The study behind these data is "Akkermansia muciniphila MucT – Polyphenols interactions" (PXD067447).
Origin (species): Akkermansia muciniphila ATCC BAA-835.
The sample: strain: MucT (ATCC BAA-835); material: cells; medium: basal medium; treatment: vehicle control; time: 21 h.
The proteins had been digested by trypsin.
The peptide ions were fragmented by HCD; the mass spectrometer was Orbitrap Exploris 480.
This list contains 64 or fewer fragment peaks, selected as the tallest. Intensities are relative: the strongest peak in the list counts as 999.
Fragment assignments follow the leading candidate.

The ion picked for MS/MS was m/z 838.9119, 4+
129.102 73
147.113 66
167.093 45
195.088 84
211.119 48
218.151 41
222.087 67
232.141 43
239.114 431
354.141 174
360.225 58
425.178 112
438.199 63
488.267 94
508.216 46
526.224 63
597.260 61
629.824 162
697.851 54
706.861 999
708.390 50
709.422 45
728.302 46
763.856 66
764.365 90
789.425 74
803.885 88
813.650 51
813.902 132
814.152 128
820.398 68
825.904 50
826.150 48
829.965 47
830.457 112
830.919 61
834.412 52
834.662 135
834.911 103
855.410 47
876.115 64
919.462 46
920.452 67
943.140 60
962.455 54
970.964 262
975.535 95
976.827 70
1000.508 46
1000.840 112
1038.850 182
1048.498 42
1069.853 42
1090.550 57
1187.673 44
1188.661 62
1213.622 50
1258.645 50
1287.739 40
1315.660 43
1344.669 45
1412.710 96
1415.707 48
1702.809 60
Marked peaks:
147.113  y1
218.151  y2
360.225  y4
211.119  y6+++
789.425  y8
975.535  y10
488.267  y10++
1090.550  y11
1258.645  y13
629.824  y13++
1315.660  y14
1412.710  y15
706.861  y15++
764.365  y16++
813.902  y17++
919.462  y28+++
943.140  y29+++
976.827  y30+++
1000.508  y31+++
1038.850  y32+++
813.650  y33++++
239.114  b2
354.141  b3
425.178  b4
526.224  b5
597.260  b6
728.302  b7
763.856  b15++
820.398  b16++
970.964  b19++
855.410  b26+++
129.102  y1-H2O
697.851  y15-H2O++
508.216  b5-H2O
962.455  b19-NH3++
834.412  parent-H2O++++
834.662  parent-NH3++++
438.199  int. PGPAD
834.911  parent-NH3++++ isotope
1000.840  y31+++ isotope
Sequence: THDATAMTAAERGVNISVDPGPADSVSARDAAAK [secure]
Elemental formula: C137H226N44O52S
Theoretical neutral mass: 3351.6113 Da
Mass error: +2.1 ppm
Backbone bonds with an ion: 21 of 33
Source protein: Type II and III secretion system protein (Amuc_1638, B2UM14)
Location: 285-318
Taxon: Akkermansia muciniphila
Precursor neutral mass: 3351.618 Da